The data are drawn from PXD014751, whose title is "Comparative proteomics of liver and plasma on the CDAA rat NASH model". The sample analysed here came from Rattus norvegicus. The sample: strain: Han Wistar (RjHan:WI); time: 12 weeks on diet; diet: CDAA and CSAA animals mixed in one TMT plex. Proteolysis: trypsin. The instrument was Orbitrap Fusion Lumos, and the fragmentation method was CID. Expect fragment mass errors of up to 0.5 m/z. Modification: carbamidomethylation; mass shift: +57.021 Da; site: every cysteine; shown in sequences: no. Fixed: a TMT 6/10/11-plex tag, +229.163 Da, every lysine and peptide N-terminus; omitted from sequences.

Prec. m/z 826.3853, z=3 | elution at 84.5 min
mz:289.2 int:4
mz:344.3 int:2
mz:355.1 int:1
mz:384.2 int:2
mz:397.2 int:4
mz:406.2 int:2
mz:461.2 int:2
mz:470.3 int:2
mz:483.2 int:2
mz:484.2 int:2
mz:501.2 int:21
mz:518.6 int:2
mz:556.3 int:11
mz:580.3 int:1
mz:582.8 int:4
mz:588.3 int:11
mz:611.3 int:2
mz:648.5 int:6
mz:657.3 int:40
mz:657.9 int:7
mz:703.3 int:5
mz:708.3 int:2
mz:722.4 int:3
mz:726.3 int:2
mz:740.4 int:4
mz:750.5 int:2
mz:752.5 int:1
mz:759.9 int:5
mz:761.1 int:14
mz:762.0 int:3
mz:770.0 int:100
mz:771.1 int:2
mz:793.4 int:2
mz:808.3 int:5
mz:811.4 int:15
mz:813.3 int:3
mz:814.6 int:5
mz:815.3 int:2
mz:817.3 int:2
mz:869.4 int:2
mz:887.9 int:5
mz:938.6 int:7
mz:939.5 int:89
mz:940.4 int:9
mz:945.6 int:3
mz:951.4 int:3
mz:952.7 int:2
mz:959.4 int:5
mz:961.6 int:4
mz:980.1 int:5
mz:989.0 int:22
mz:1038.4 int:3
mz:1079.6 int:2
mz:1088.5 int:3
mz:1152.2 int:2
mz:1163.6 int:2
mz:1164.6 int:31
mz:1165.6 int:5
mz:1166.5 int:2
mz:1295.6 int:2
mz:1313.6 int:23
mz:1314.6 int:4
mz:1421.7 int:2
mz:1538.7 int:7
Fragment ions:
y2+ +NR 289.2
y4+ +PD 501.2
y5+ +S 588.3
y6+ +D 703.3
y8+ +QQ 959.4
y9+ +E 1088.5
y11+ +PQ 1313.6
y11++ 657.3
y13+ +PQ 1538.7
y13++ 770.0
y17++ 961.6
b1+ +N 344.3
b3+ +PD 556.3
b5+ +PS 740.4
b6+ +A 811.4
b7+ +Q 939.5
b9+ +PQ 1164.6
b12++ +PQE 759.9
b14++ +QQ 887.9
b15++ +D 945.6
b16++ +S 989.0
y7-H2O+ 813.3
y13-H2O++ 761.1
b5-H2O+ 722.4
b16-H2O++ 980.1
b7+ iso1 940.4
b9+ iso1 1165.6
y11+ iso1 1314.6
Ranked matches:
#1 NPDPSAQPQPQEQQDSPDNR: 0.99
Modified residues: only the fixed ones; Molecular formula: C98[13C]4H158N31[15N]O40; Calculated monoisotopic mass: 2476.1418 Da; Share of listed intensity explained: 83%; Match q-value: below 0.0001; Protein match: Serpin family F member 2 (Serpinf2, A0A8I6AQI7); Residues: 505-524; Observed mass: 2476.134 Da